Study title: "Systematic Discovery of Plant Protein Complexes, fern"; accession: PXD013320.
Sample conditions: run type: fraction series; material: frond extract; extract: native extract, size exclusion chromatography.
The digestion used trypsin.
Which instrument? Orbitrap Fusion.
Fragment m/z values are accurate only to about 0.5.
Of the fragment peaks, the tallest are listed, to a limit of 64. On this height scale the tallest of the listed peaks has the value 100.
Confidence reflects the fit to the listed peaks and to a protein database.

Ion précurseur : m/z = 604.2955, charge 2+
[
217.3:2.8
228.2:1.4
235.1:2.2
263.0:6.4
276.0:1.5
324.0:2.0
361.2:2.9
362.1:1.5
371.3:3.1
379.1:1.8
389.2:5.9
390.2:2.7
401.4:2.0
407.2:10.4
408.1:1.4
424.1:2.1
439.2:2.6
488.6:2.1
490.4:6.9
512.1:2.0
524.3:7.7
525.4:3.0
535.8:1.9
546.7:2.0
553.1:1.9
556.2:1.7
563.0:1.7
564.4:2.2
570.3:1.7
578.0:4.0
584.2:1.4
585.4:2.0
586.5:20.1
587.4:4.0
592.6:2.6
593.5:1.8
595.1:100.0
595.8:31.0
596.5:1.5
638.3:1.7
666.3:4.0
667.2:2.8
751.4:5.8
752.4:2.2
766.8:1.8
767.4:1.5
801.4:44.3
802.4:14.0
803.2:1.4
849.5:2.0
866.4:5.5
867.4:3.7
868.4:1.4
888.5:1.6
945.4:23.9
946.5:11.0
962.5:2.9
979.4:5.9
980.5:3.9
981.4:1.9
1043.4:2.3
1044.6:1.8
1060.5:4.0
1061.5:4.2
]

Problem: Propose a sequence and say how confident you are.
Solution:
1. FDGSPDETIVK 0.99

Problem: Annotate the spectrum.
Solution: precursor-H2O++ at 595.1; y7 at 801.4; y9 at 945.4; y7 M+1 at 802.4; y9 M+1 at 946.5; b4 at 407.2; b2 at 263.0; b4-H2O at 389.2; b10 at 1061.5; y10 at 1060.5; b9 at 962.5; a2 at 235.1; b8 at 849.5; b4 M+1 at 408.1

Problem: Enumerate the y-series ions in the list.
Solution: y7, y9 and y10.